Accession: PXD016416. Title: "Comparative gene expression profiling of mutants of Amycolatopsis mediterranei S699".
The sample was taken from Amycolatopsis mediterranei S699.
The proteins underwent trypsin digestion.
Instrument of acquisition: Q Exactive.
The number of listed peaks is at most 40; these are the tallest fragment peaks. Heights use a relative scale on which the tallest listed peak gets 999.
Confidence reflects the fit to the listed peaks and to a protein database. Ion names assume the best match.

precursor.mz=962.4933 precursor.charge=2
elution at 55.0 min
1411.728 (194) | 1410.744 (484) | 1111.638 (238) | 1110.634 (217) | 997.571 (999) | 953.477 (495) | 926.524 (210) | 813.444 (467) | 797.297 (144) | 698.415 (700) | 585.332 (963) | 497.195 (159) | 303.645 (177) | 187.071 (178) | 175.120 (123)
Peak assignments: y1 (175.120); GE internal (187.071); b5-17 (497.195); y5 (585.332); y6 (698.415); b9-17 (797.297); y7 (813.444); y8 (926.524); p-18^2 (953.477); y9 (997.571); y10 (1110.634); y10 13C (1111.638); y14 (1410.744)
Peptide matches:
1) QAGEQGGGEIALDLPALER: very likely, 90%
Formula: C81H134N24O30
Error: +1.2 ppm
Bonds covered: 8 of 18
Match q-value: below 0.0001
Protein: XRE family transcriptional regulator (RAM_39505, A0A9R0P4T2)
Protein positions: 116-134
Species: Amycolatopsis mediterranei
Neutral mass: 1922.972 Da
Stretches of unproven order: Q1-Q5, G6-E9, P15-E18